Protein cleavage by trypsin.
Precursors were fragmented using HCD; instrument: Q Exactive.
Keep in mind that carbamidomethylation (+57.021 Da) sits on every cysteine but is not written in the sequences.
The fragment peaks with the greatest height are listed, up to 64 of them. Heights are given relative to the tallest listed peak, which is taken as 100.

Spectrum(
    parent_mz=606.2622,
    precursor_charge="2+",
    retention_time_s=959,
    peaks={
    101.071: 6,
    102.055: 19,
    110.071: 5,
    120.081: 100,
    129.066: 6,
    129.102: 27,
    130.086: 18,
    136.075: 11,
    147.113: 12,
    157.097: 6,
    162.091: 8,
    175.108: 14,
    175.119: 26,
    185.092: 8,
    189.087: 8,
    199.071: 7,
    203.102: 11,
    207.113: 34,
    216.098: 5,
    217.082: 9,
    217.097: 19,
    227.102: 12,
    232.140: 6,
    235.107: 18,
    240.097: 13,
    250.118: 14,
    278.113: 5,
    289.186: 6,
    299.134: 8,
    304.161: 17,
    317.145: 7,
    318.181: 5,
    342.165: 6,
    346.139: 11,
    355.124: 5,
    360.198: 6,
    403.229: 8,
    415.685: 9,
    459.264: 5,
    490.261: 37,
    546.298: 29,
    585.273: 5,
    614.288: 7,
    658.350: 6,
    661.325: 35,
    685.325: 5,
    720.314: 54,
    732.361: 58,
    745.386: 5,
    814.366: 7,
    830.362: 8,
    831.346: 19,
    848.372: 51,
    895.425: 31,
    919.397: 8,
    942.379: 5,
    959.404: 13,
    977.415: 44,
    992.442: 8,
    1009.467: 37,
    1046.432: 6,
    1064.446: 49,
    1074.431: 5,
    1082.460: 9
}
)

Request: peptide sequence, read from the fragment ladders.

Neutral mass 1210.510 Da (precursor m/z 606.2622, 2+).

Take water plus a proton (19.018) as the start and read the y series from the C-terminus:
y1 175.119: +156.101 = R
y2 304.161: +129.042 = E
y3 403.229: +99.068 = V
y4 490.261: +87.032 = S
y6 720.314: +230.053 = tentatively D + D
y7 848.372: +128.058 = Q
y8 977.415: +129.043 = E
y9 1064.446: +87.031 = S
The gap from the last y ion to the whole peptide (MH+) is 147.07, which corresponds to F

These steps get as far as FSEQ[gap 230.053]SVER, leaving the gaps open.

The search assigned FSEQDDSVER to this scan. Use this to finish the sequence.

DD weighs 230.054, for the gap of 230.053.
The whole peptide comes to 1210.510 Da, against 1210.510 measured.

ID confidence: 0.99
Interpreted peaks: 101.07 immonium Q, 102.06 immonium E, 120.08 immonium F, 175.12 y1, 189.09 internal-SE-CO, 199.07 internal-SE-H2O, 207.11 a2, 217.08 internal-SE, 217.10 b2-H2O, 235.11 b2, 304.16 y2, 346.14 b3-H2O, 403.23 y3, 415.69 y7-H2O 2+, 490.26 y4, 720.31 y6, 830.36 y7-H2O, 831.35 y7-NH3, 848.37 y7, 959.40 y8-H2O, 977.42 y8, 1046.43 y9-H2O, 1064.45 y9